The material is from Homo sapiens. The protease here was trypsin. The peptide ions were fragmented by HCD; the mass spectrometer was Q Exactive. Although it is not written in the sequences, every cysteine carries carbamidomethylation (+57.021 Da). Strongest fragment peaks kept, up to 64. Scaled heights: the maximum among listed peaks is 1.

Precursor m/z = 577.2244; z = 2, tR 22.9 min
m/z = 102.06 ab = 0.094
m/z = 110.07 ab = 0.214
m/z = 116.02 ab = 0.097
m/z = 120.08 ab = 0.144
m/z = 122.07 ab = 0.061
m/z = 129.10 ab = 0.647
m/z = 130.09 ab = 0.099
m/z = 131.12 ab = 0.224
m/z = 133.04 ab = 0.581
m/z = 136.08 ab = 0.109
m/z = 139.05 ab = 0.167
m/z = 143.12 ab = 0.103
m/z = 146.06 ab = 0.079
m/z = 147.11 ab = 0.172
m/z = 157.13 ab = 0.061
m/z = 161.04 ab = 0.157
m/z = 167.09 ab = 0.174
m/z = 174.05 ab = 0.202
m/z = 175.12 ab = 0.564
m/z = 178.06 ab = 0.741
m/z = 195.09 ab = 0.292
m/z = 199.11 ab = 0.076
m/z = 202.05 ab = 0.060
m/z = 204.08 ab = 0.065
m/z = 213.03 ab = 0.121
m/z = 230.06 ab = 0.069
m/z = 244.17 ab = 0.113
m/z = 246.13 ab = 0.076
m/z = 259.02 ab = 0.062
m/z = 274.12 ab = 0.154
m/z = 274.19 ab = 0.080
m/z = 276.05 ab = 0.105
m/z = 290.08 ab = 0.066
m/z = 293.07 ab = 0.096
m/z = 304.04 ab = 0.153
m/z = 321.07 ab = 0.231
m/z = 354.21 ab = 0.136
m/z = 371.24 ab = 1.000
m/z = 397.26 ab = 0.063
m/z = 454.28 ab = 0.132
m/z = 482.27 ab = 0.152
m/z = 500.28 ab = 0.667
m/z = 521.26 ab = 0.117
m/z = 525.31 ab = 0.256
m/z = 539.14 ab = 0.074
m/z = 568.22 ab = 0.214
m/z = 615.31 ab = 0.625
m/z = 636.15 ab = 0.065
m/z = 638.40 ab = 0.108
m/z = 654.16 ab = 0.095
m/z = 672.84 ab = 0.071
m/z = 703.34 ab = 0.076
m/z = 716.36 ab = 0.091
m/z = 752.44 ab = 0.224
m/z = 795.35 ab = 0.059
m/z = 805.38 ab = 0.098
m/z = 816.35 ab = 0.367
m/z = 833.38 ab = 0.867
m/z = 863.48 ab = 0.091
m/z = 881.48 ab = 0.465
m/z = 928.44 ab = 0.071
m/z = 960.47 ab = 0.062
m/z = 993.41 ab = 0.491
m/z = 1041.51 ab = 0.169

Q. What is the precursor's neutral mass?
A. 1152.434 Da, the result of (m/z minus 1.00728) times 2.

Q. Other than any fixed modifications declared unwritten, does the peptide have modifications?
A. Yes, it is modified: dioxidation on W3.

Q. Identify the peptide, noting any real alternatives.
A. CCW(diox)DEPVR (90%)

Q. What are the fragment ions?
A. 102.06 (Imm-E), 133.04 (a1), 175.12 (y1), 274.19 (y2), 293.07 (a2), 321.07 (b2), 354.21 (y3-NH3), 371.24 (y3), 482.27 (y4-H2O), 500.28 (y4), 539.14 (b3), 568.22 (precursor-H2O^2), 615.31 (y5), 636.15 (b4-H2O), 654.16 (b4), 816.35 (y6-NH3), 833.38 (y6), 993.41 (y7)

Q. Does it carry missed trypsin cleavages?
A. Missed cleavages: none.